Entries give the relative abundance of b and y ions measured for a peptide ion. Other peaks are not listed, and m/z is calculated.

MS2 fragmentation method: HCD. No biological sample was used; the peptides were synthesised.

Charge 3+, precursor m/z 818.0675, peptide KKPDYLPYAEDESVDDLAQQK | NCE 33
129.102	12	b2^2
147.113	7	y1
257.197	7	b2
275.171	5	y2
403.230	5	y3
421.742	2	b7^2
469.277	1	b4
474.267	12	y4
538.792	3	b9^2
587.351	10	y5
603.314	2	b10^2
632.340	3	b5
660.827	4	b11^2
702.378	9	y6
725.348	3	b12^2
745.424	18	b6
768.864	2	b13^2
817.405	28	y7
818.399	100	b14^2
854.389	2	y15^2
916.473	11	y8
1003.505	17	y9
1005.540	7	b8
1025.486	1	b18^2
1076.578	6	b9
1132.548	6	y10
1205.620	3	b10
1247.575	8	y11
1320.647	2	b11
1376.618	5	y12
1447.655	3	y13
1449.690	3	b12
1610.718	1	y14

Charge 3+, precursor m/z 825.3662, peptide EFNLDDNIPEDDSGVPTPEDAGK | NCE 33
147.113	6	y1
204.134	3	y2
275.171	9	y3
277.118	2	b2
308.650	4	y6^2
390.198	11	y4
391.161	6	b3
407.701	14	y8^2
504.245	3	b4
519.241	3	y5
616.294	75	y6
619.272	3	b5
644.289	1	y13^2
717.341	9	y7
734.299	3	b6
757.336	3	y15^2
814.394	100	y8
848.342	4	b7
913.463	2	y9
961.426	15	b8
970.484	7	y10
1057.516	4	y11
1187.521	3	b10
1287.570	3	y13
1513.665	3	y15
1561.629	2	b14

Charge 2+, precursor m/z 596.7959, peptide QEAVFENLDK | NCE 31
147.113	40	y1
258.108	21	b2
262.140	23	y2
329.146	17	b3
375.224	13	y3
383.193	32	y6^2
428.214	2	b4
432.727	2	y7^2
468.245	1	y8^2
489.267	31	y4
618.309	24	y5
765.378	100	y6
818.368	3	b7
864.446	18	y7
935.483	24	y8
1064.526	7	y9

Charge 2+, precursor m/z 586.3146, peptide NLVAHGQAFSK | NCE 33
147.113	30	y1
228.134	100	b2
234.145	34	y2
327.203	49	b3
381.213	14	y3
387.698	36	y7^2
398.240	7	b4
423.217	26	y8^2
452.250	11	y4
472.751	28	y9^2
513.262	3	b10^2
529.293	9	y10^2
535.299	8	b5
580.309	8	y5
592.320	3	b6
637.330	71	y6
720.379	9	b7
774.389	69	y7
791.416	18	b8
845.426	100	y8
938.484	9	b9
944.495	65	y9
1057.579	1	y10

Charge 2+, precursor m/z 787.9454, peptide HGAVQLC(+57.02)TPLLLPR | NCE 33
175.119	44	y1
195.088	100	b2
266.125	74	b3
272.172	39	y2
365.193	68	b4
385.256	14	y3
493.252	36	b5
498.340	6	y4
606.336	25	b6
708.477	40	y6
766.366	12	b7
809.524	34	y7
867.414	12	b8
969.555	71	y8
1077.551	9	b10
1082.639	62	y9
1190.635	13	b11
1210.698	93	y10
1309.766	50	y11
1380.803	53	y12
1437.825	50	y13

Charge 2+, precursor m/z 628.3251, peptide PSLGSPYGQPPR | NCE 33
175.119	20	y1
185.092	1	b2
272.172	59	y2
355.198	15	b4
497.283	5	y4
539.282	2	b6
717.368	2	y6
901.453	100	y8
984.479	2	b10
1158.590	33	y11

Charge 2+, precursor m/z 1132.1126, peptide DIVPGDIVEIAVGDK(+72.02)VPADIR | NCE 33
175.119	10	y1
229.118	30	b2
288.203	100	y2
328.187	5	b3
403.230	2	y3
425.239	1	b4
474.267	2	y4
482.261	25	b5
571.314	64	y10^2
571.320	64	y5
597.288	4	b6
670.388	11	y6
710.372	7	b7
797.422	1	b15^2
809.440	2	b8
870.504	27	y7
895.483	3	b17^2
938.483	4	b9
968.523	3	y18^2
985.531	9	y8
1042.553	58	y9
1051.567	3	b10
1122.604	4	b11
1141.621	31	y10
1212.658	53	y11
1325.742	24	y12
1454.785	26	y13
1553.853	18	y14
1666.937	4	y15
1781.964	1	y16
1838.986	2	y17
1936.039	12	y18

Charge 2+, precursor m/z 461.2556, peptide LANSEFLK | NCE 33
147.113	43	y1
185.128	3	b2
299.171	9	b3
407.265	47	y3
515.246	16	b5
536.308	25	y4
623.340	48	y5
662.314	4	b6
808.420	100	y7

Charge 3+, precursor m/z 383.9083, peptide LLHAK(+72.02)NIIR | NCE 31
144.605	2	y2^2
175.119	44	y1
201.147	10	y3^2
227.175	7	b2
288.203	100	y2
318.197	9	b5^2
358.227	4	y5^2
364.234	25	b3
375.219	12	b6^2
401.287	34	y3
431.761	1	b7^2
435.271	13	b4
462.275	46	y7^2
515.330	39	y4
518.817	43	y8^2
635.388	18	b5
715.446	12	y5
749.430	18	b6
786.483	37	y6
862.515	2	b7
923.542	1	y7

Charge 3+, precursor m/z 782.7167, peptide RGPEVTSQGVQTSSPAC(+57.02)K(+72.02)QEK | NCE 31
147.113	16	y1
276.155	21	y2
320.674	6	b6^2
364.190	13	b7^2
404.214	11	y3
428.220	2	b8^2
440.225	5	b4
456.730	31	b9^2
506.265	23	b10^2
539.294	24	b5
570.294	9	b11^2
604.330	20	y4
620.818	41	b12^2
640.341	19	b6
727.373	22	b7
855.432	42	b8
912.453	100	b9
1011.522	59	b10
1106.515	3	y9
1139.580	11	b11
1240.628	14	b12
1327.660	7	b13
1414.692	10	b14

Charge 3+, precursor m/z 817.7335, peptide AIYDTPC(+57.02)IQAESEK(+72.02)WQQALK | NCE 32
147.113	100	y1
185.128	30	b2
260.197	7	y2
331.234	51	y3
348.192	16	b3
459.293	36	y4
487.277	51	y7^2
587.351	11	y5
773.430	56	y6
973.547	8	y7
1153.044	11	b19^2
1189.621	45	y9
1318.664	8	y10
1389.701	40	y11

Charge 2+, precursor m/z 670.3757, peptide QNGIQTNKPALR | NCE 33
175.119	38	y1
243.109	19	b2
288.203	4	y2
300.130	31	b3
359.240	5	y3
413.214	10	b4
456.293	95	y4
464.272	6	y8^2
520.814	7	y9^2
549.325	18	y10^2
584.388	22	y5
606.346	11	y11^2
698.431	37	y6
799.478	87	y7
927.537	100	y8
1040.621	11	y9
1097.643	40	y10
1211.686	5	y11